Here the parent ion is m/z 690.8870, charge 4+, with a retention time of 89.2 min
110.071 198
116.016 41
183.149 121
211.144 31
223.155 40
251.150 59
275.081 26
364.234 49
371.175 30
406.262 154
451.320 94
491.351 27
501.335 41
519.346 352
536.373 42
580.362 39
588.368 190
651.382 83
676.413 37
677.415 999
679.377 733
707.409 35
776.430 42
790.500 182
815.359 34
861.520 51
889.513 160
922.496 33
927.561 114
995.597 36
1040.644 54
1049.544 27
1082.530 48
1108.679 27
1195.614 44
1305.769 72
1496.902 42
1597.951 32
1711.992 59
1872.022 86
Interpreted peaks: 451.320: y(1); 580.362: y(2); 677.415: y(3); 790.500: y(4); 927.561: y(5); 1040.644: y(6); 1496.902: y(10); 1597.951: y(11); 1711.992: y(12); 1872.022: y(13); 406.262: b(1); 519.346: b(2); 679.377: b(3); 776.430: b(4); 889.513: b(5); 1049.544: b(6); 501.335: b(2)-H2O; 491.351: a(2); 651.382: a(3); 861.520: a(5); 183.149: internal PL-CO; 211.144: internal PL; 223.155: internal LH-CO; 251.150: internal LH; 275.081: internal C[Carbamidomethyl]N; 364.234: internal LLH; 371.175: internal IC[Carbamidomethyl]P; 110.071: imm H
Candidate peptides: {"[TMTpro]-TIC[Carbamidomethyl]PLC[Carbamidomethyl]NTTELLLHIPEK[TMTpro]": "99%"}
PTMs: a TMTpro tag on the N-terminus, carbamidomethylation on C3, carbamidomethylation on C6 and a TMTpro tag on K18
Formula: C110[13C]14H208N26[15N]4O35S2
Monoisotopic mass: 2759.5211 Da
Precursor mass error: -0.8 ppm
Backbone bonds with an ion: 14 of 17
Measured neutral mass: 2759.519 Da
Stretches of unproven order: T9-L12

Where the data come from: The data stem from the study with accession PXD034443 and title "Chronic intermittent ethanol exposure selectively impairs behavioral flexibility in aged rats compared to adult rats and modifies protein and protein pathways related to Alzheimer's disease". This one is from Rattus norvegicus. Conditions of this sample: material: hippocampus; time: aged (70 weeks old at start); tmt mix: ethanol gavage and water gavage rats; fraction: 10. Digestion was done with trypsin. Which instrument? Q Exactive HF.